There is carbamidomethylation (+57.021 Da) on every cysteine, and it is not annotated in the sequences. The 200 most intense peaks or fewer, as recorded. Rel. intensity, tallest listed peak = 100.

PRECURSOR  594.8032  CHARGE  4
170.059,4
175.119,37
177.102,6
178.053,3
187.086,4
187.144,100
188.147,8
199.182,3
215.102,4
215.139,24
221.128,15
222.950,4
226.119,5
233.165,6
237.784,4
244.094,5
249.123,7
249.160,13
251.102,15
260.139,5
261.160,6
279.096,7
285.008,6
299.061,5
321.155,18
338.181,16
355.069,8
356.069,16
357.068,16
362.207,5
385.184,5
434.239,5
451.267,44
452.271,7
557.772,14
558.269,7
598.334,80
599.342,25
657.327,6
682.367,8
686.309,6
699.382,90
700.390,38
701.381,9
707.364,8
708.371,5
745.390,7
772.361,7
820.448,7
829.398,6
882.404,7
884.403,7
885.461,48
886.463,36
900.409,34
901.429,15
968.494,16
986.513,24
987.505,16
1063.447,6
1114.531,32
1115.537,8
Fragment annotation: y1 at 175.119, y2 at 338.181, y3 at 451.267, y4 at 598.334, y5 at 699.382, y6 at 885.461, y7 at 986.513, b2 at 215.139, b7 at 829.398, b10 at 1114.531, b10++ at 557.772, y2-NH3 at 321.155, y3-NH3 at 434.239, y7-H2O at 968.494, a2 at 187.144, internal VD at 215.102, internal TF-CO at 221.128, internal FL-CO at 233.165, internal EN at 244.094, internal TF at 249.123, internal DY-CO at 251.102, internal FL at 261.160, internal DY at 279.096, internal TFL at 362.207, a2 M+1 at 188.147, y3 M+1 at 452.271, b10++ M+1 at 558.269, y4 M+1 at 599.342, y5 M+1 at 700.390, y6 M+1 at 886.463, b10 M+1 at 1115.537
Ranking:
#1 TIENKQDAVDYLTWTFLYR (99%)
Mods: none
Elemental formula: C110H162N26O33
Theoretical neutral mass: 2375.1798 Da
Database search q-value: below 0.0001
Organism: Homo sapiens

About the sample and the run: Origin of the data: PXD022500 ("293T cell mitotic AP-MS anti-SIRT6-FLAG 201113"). The sample was obtained from Homo sapiens. Conditions of this sample: strain: HEK293T; material: cells; treatment: paclitaxel (mitotic arrest); time: mitosis; medium: DMEM with 10% fetal bovine serum; extract: anti-FLAG immunoprecipitation, in-gel digest. The proteins had been digested by trypsin. Fragmentation by HCD; spectra measured on Q Exactive HF.